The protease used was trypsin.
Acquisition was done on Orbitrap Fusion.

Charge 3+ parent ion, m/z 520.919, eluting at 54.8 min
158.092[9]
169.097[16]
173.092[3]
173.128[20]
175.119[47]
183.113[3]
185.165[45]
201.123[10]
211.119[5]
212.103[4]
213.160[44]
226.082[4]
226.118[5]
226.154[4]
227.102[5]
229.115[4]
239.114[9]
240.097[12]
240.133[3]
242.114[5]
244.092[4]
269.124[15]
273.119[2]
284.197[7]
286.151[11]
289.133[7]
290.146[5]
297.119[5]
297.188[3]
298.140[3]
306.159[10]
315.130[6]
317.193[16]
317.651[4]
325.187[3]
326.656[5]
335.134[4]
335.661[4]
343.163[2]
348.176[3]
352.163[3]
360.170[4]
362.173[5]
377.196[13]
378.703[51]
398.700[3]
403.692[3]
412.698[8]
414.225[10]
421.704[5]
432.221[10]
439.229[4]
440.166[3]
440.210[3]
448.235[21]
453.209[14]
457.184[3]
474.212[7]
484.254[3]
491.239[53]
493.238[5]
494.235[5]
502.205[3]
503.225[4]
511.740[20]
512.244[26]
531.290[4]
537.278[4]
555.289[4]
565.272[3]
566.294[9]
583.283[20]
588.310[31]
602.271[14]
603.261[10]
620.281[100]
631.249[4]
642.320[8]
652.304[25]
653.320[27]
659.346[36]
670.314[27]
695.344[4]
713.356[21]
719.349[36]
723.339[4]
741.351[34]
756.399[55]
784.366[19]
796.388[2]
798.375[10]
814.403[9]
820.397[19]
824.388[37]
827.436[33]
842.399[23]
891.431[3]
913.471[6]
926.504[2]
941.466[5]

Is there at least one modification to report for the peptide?
Negative.

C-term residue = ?
That is arginine (R).

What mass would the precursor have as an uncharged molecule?
1559.735 Da. Working: subtract the proton mass 1.00728 from the m/z, then multiply by 3.

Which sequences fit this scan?
ERPEASATVENAMR
Estimated confidence: 99%
Runners-up: nothing close

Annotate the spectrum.
y1-NH3 158.092, int(AT) 173.092, int(TV-CO) 173.128, y1 175.119, int(TV-H2O) 183.113, int(TV) 201.123, int(EN-H2O) 226.082, int(PE) 227.102, int(EN) 244.092, b2-NH3 269.124, b2 286.151, y2-NH3 289.133, int(ENA-H2O) 297.119, int(PEA) 298.140, y2 306.159, int(ENA) 315.130, b6-H2O++ 326.656, b6++ 335.661, int(VEN) 343.163, y3-NH3 360.170, b7-H2O++ 362.173, y3 377.196, b8-H2O++ 412.698, b8++ 421.704, y4-NH3 474.212, a4 484.254, y4 491.239, b4-H2O 494.235, b4 512.244, a5 555.289, b5-H2O 565.272, b5 583.283, y5-H2O 602.271, y5 620.281, a6 642.320, b6-H2O 652.304, b6 670.314, a7 713.356, y6 719.349, b7-H2O 723.339, b7 741.351, a8 814.403, y7 820.397, b8-H2O 824.388, b8 842.399, y8 891.431, a9 913.471, b9 941.466
Looks chimeric with: LVAPAGVDAAR, charge 2, m/z 520.30; its peaks: b2 213.160, b3 284.197, y3 317.193, y4 432.221, y5 531.290, y6 588.310, y7 659.346, y8 756.399, y9 827.436, y10 926.504